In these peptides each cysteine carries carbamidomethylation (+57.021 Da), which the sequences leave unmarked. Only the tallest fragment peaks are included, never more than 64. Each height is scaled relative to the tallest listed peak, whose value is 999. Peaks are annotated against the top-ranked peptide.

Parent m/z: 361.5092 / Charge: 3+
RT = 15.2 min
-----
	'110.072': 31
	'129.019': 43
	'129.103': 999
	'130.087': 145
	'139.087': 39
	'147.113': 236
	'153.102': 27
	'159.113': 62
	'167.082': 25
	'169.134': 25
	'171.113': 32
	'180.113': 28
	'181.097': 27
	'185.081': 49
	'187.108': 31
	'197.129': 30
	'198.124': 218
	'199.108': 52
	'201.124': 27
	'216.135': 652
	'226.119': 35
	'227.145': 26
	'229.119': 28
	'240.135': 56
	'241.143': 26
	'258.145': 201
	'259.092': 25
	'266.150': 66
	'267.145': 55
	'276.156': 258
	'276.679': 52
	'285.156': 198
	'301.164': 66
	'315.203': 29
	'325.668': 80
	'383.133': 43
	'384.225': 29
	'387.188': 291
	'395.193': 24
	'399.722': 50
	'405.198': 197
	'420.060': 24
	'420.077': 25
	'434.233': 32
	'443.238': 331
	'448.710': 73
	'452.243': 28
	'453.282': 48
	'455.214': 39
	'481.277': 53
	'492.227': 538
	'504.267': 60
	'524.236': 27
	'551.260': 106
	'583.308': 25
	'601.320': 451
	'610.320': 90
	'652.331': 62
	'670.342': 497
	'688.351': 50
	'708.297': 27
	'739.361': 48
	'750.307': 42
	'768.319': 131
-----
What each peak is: 129.103 y1-H2O, 130.087 y1-NH3, 147.113 y1, 159.113 a2, 169.134 internal PV-CO, 187.108 b2, 197.129 internal PV, 198.124 internal SK-H2O, 201.124 internal VE-CO, 216.135 internal SK, 229.119 internal VE, 241.143 b5-H3PO4(2+), 258.145 y2-H2O, 259.092 internal EE, 276.156 y2, 301.164 y5(2+), 315.203 b3, 383.133 internal SKS(+79.97), 384.225 b4-H3PO4, 387.188 y3-H2O, 399.722 y7-H3PO4(2+), 405.198 y3, 443.238 y8-H3PO4(2+), 448.710 y7(2+), 455.214 internal PVEE, 481.277 b5-H3PO4, 492.227 y8(2+), 504.267 y4, 583.308 y5-H2O, 601.320 y5, 670.342 y6-H3PO4, 750.307 y6-H2O, 768.319 y6
ID: VSKS(+79.97)PVEEK (0.99)
PTMs: phosphorylation on S4
Chemical formula: C43H76N11O19P
Precursor mass error: +0.1 ppm
Intensity explained: 80%
Bond coverage: 8 of 8
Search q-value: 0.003
Taxon: Homo sapiens
Residues the ladder does not order: none

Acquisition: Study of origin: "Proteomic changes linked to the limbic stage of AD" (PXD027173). Species sampled: Homo sapiens. Experimental condition: material: brain tissue, hippocampal formation; clinical group: Alzheimer's disease (Braak stage III-IV); extract: Fe(III)-IMAC phosphopeptide enrichment. Digestion protease: trypsin. MS instrument: Q Exactive HF | fragmentation: HCD.